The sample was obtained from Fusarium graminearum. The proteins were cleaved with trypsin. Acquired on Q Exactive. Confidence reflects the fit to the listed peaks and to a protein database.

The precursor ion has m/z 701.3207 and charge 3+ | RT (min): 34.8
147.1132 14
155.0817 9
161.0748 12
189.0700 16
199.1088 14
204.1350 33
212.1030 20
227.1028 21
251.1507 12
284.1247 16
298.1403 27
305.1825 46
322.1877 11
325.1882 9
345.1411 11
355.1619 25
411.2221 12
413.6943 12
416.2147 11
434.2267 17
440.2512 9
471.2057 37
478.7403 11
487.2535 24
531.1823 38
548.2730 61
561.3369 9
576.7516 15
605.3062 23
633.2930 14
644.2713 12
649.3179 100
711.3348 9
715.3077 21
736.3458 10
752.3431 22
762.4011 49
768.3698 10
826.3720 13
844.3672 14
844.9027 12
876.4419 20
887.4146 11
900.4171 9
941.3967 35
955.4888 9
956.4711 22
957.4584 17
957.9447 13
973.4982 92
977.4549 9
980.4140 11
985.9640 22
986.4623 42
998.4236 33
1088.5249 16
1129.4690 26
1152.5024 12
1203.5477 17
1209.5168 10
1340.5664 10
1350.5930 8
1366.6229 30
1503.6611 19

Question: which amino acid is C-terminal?
Residue: lysine (K).

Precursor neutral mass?
Using (m/z − 1.00728) × 3, the mass is 2100.940 Da.

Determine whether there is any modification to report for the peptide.
The answer is no.

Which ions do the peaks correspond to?
  147.1132 y1 +K
  204.1350 y2 +G
  305.1825 y3 +T
  434.2267 y4 +E
  548.2730 y5 +N
  649.3179 y6 +T
  762.4011 y7 +L
  876.4419 y8 +N
  973.4982 y9 +P
  487.2535 y9²⁺
  1088.5249 y10 +D
  1203.5477 y11 +D
  1366.6229 y12 +Y
  1503.6611 y13 +H
  752.3431 y13²⁺
  957.4584 y17²⁺
  985.9640 y18²⁺ +G
  189.0700 b2 +MG
  736.3458 b7
  1129.4690 b10 +YDD
  1340.5664 b12 +PN
  416.2147 y4-H2O
  955.4888 y9-H2O
  956.4711 y9-NH3
  478.7403 y9-NH3²⁺
  900.4171 y16-NH3²⁺
  977.4549 y18-NH3²⁺
  941.3967 b17-NH3²⁺
  161.0748 a2
  155.0817 int GP
  199.1088 int PE-CO
  212.1030 int PN
  227.1028 int PE
  251.1507 int IH
  284.1247 int GPE
  298.1403 int PEA
  322.1877 int AIH
  325.1882 int PNL
  345.1411 int TNE
  355.1619 int GPEA
  411.2221 int PEAI
  531.1823 int HYDD
  986.4623 y18²⁺ iso1

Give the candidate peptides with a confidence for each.
MGPEAIHYDDPNLTNETGK
P(correct): 0.99
Lower-ranked matches: -

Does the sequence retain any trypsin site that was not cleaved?
Zero.

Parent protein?
Oxidoreductase (FUG_LOCUS145366, A0A679P7I8, Gibberella zeae), residues 174 to 192.

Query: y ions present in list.
y1, y2, y3, y4, y5, y6, y7, y8, y9, y10, y11, y12, y13, y17 and y18.